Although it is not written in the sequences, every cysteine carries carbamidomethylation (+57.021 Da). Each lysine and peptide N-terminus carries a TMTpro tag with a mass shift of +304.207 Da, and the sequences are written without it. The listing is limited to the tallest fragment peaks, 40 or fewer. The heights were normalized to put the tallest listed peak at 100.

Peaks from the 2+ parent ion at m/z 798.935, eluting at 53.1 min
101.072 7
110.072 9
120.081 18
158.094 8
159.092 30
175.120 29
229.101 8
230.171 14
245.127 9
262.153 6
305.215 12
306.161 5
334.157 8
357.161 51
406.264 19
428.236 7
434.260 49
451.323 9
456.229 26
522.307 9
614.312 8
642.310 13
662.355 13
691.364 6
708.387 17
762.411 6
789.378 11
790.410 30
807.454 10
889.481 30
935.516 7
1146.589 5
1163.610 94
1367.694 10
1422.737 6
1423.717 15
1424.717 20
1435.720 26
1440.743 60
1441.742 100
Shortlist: {"EPMQVWFLSR": 0.99}
Matched intensity: 65%
Protein match: Guanylate cyclase soluble subunit beta-1 (Gucy1b1, O54865)
Observed mass: 1595.855 Da
Order taken from the database: P2-M3, F7-L8
Marked peaks: y1 175.120; y2 262.153; y4 522.307; y5 708.387; y6 807.454; y7 935.516; y9 1163.610; b1 434.260; b3 662.355; b4 790.410; b5 889.481; b9 1422.737; y1-17 158.094; y2-17 245.127; y5-17 691.364; y9-17 1146.589; a1 406.264; int(PM) 229.101; int(WF-28) 306.161; int(WF) 334.157; int(PMQ) 357.161; int(PMQV) 456.229; int(PMQVW) 642.310; int(PMQVWF) 789.378; imm. Q 101.072; imm. F 120.081; imm. W 159.092; intact tag 305.215

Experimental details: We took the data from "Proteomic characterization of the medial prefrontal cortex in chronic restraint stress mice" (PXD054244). Sample organism: Mus musculus. Proteins were proteolysed with trypsin. Analysis was carried out on Orbitrap Fusion Lumos.